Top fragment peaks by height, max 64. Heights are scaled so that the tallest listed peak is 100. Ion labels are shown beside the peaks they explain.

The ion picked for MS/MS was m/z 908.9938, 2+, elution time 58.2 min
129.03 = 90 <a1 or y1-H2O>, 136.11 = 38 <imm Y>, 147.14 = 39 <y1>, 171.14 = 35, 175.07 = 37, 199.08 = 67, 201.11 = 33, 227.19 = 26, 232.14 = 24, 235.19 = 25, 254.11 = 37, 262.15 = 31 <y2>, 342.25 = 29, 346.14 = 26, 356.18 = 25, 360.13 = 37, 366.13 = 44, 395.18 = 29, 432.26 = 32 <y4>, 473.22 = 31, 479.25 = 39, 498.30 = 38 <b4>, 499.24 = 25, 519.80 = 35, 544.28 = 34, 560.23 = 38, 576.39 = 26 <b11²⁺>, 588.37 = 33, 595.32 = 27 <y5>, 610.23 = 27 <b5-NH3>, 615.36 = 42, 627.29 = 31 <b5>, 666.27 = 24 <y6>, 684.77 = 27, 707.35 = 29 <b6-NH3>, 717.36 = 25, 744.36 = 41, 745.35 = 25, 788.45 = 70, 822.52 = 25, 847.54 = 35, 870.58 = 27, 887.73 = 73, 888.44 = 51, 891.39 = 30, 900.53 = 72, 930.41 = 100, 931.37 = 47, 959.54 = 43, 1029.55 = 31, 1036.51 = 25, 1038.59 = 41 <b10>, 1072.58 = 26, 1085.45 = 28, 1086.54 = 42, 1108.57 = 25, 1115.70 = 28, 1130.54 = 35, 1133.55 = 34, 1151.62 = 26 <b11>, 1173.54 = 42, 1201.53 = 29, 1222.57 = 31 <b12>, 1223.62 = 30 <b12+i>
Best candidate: RIIN[Deamidated]EPTAAALAYGLDK
Posterior probability: 45%
Not ruled out: RIIN[Deamidated]EPTAAAIAYGLDK [45%]
Observed mass: 1815.973 Da

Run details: The proteins underwent trypsin digestion. The instrument in this experiment was Orbitrap Fusion; ions were fragmented by HCD. MS2 resolution: low (0.5 m/z tolerance).